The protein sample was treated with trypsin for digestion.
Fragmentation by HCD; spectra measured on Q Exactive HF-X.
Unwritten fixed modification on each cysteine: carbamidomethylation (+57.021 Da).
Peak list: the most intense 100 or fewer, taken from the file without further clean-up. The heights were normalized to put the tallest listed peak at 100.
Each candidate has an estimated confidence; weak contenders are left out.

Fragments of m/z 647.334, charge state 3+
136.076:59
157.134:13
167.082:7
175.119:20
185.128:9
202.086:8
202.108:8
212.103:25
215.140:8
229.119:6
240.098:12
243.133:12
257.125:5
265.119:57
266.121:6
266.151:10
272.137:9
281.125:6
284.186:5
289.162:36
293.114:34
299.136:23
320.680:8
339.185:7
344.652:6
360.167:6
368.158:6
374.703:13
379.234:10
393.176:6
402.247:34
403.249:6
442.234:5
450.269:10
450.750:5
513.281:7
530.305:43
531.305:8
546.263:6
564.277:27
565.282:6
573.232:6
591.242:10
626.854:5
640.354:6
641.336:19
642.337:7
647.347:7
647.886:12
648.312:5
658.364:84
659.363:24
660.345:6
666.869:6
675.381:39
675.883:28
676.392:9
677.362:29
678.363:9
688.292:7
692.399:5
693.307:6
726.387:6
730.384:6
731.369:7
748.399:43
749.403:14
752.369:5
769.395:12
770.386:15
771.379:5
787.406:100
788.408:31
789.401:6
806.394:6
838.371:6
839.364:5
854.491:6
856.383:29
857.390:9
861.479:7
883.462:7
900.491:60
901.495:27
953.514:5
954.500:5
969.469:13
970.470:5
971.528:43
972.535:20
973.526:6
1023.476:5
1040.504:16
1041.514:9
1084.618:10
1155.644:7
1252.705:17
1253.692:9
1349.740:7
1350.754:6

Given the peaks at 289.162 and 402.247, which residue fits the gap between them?
For a gap of 113.085, the match is leucine or isoleucine (L/I), with residue mass 113.084.

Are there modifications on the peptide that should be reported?
No, there is none to report.

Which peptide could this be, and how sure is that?
YEPNSPPALALEQQINR
Confidence: confident
Alternative assignments: none found

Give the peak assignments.
y6 (787.406); y5 (658.364); y7 (900.491); immonium Y (136.076); a2 (265.119); y8 (971.528); y4 (530.305); y12^2 (675.381); y2 (289.162); y3 (402.247); b2 (293.114); y6+i (788.408); b8 (856.383); y12^2+i (675.883); internal PNSPPA (564.277); y7+i (901.495); internal PN (212.103); y5+i (659.363); internal PNS (299.136); y1 (175.119); y8+i (972.535); prec-18^3 (641.336); y11 (1252.705); b10 (1040.504); y6-17 (770.386); b9 (969.469); internal AL-28 (157.134); internal LE (243.133); y6-18 (769.395); internal PPAL (379.234); b5 (591.242); internal PPA (266.151); internal PPALA (450.269); y9 (1084.618); b8+i (857.390); internal AL (185.128); y2-17 (272.137); b10+i (1041.514); y4+i (531.305); internal LE-28 (215.140); y7-17 (883.462); b6 (688.292); y4-17 (513.281); y10 (1155.644); internal PNS-18 (281.125); y12-17^2 (666.869); b8-18 (838.371); a2+i (266.121); internal PNSPPA+i (565.282); b5-18 (573.232); y3+i (403.249); b10-17 (1023.476); y8-17 (954.500); y7^2 (450.750); y8-18 (953.514); b9+i (970.470); b8-17 (839.364); y11^2 (626.854); internal QQ (257.125); y7-17^2 (442.234)

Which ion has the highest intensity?
m/z 787.406 corresponds to y6, i.e. the last 6 residues (EQQINR), charge 1+.

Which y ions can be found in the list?
y1, y2, y3, y4, y5, y6, y7, y8, y9, y10, y11 and y12.